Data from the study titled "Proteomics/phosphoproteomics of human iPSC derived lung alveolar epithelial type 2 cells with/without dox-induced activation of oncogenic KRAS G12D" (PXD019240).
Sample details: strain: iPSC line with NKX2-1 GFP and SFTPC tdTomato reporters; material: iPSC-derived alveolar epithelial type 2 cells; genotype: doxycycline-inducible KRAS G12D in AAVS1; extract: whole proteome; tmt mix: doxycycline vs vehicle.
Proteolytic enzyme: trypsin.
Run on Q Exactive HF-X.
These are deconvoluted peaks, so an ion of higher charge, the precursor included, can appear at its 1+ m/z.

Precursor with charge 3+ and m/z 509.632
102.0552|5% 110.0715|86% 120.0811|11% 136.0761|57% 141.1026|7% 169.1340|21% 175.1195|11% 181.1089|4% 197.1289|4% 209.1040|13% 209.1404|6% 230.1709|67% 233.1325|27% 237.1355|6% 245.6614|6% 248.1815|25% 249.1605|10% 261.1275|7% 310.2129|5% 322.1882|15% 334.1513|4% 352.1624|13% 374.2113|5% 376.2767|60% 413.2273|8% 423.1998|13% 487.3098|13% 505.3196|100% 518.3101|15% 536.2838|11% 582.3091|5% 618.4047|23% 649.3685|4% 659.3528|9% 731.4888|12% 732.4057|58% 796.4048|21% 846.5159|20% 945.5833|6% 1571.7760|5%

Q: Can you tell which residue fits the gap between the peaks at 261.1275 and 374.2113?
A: The two peaks differ by 113.0838; this matches leucine or isoleucine (L/I), residue mass 113.0841.

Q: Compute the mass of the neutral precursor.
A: Using (m/z − 1.00728) × 3, the mass is 1525.874 Da.

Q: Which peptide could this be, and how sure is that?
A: M(+15.99)LLAHVDLIEK(+229.16)
Certainty: confident, 99%

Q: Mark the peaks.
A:
505.32 y2
110.07 imm(H)
230.17 intact tag
376.28 y1
732.41 b7-CH4SO
233.13 a2
618.40 y3
796.40 b7
846.52 y5
518.31 b5-CH4SO
322.19 internal-LAH
209.10 internal-AH
423.20 internal-AHVD
352.16 internal-HVD
487.31 y2-H2O
731.49 y4
261.13 b2
209.14 internal-HV-CO
945.58 y6
237.14 internal-HV
374.21 b3
102.06 imm(E)
310.21 b3-CH4SO
582.31 b5
197.13 b2-CH4SO
181.11 internal-AH-CO

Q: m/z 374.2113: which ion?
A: Peak at m/z 374.2113, assigned b3: the first 3 residues (MLL), charge 1+.

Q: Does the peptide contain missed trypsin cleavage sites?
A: Missed cleavages: none.